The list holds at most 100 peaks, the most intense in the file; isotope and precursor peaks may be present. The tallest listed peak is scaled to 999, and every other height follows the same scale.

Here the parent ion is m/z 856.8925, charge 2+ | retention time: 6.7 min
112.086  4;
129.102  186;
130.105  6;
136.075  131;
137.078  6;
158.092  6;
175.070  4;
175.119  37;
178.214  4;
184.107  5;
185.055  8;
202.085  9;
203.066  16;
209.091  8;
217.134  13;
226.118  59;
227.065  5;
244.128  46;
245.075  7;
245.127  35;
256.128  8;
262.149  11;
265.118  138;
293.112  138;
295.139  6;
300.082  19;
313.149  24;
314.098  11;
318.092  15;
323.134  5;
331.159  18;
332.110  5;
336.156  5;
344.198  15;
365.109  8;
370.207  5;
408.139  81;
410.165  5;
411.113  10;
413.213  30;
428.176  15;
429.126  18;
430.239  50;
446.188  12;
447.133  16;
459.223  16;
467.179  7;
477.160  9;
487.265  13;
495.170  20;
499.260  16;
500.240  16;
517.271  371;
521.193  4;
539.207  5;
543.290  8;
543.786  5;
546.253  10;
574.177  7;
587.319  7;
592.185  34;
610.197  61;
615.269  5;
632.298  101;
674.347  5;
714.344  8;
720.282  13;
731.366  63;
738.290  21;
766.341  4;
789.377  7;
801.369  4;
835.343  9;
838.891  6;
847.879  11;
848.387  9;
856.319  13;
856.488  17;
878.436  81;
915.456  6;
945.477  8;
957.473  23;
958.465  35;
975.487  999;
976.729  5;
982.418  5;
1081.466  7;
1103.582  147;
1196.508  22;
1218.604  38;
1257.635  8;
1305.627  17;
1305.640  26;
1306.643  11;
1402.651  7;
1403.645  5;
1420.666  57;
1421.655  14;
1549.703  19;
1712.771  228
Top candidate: YEDSDKPFVDSPASR
Estimated probability: 0.99
Mass error: +0.9 ppm
Bond coverage: 13 of 14
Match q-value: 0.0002
Precursor neutral mass: 1711.770 Da
Residues the ladder does not order: P12-A13
Annotation: 175.12 (y1), 262.15 (y2), 430.24 (y4), 517.27 (y5), 632.30 (y6), 731.37 (y7), 878.44 (y8), 975.49 (y9), 1103.58 (y10), 1218.60 (y11), 1305.64 (y12), 1420.67 (y13), 1549.70 (y14), 293.11 (b2), 408.14 (b3), 495.17 (b4), 610.20 (b5), 738.29 (b6), 835.34 (b7), 982.42 (b8), 1196.51 (b10), 158.09 (y1-NH3), 413.21 (y4-NH3), 499.26 (y5-H2O), 500.24 (y5-NH3), 615.27 (y6-NH3), 714.34 (y7-NH3), 957.47 (y9-H2O), 958.47 (y9-NH3), 543.29 (y10-H2O^2), 1402.65 (y13-H2O), 477.16 (b4-H2O), 592.19 (b5-H2O), 720.28 (b6-H2O), 265.12 (a2), 467.18 (a4), 847.88 (parent-H2O^2), 1712.77 (parent), 175.07 (internal DS-CO), 185.06 (internal DS-H2O), 203.07 (internal DS), 217.13 (internal PF-CO), 227.07 (internal ED-H2O), 244.13 (internal DK), 245.08 (internal ED), 245.13 (internal PF), 256.13 (internal SPA), 300.08 (internal DSD-H2O), 313.15 (internal SDK-H2O), 314.10 (internal EDS-H2O), 318.09 (internal DSD), 331.16 (internal SDK), 332.11 (internal EDS), 344.20 (internal PFV), 446.19 (internal DSDK), 447.13 (internal EDSD), 459.22 (internal PFVD), 546.25 (internal PFVDS), 112.09 (imm. R-NH3), 136.08 (imm. Y), 137.08 (imm. Y+i), 848.39 (parent-H2O^2+i), 1306.64 (y12+i), 1403.65 (y13-H2O+i)

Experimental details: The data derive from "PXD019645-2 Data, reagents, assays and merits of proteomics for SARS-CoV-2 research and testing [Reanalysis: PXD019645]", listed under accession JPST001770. Cleavage enzyme: trypsin. Acquisition instrument: Orbitrap Fusion Lumos.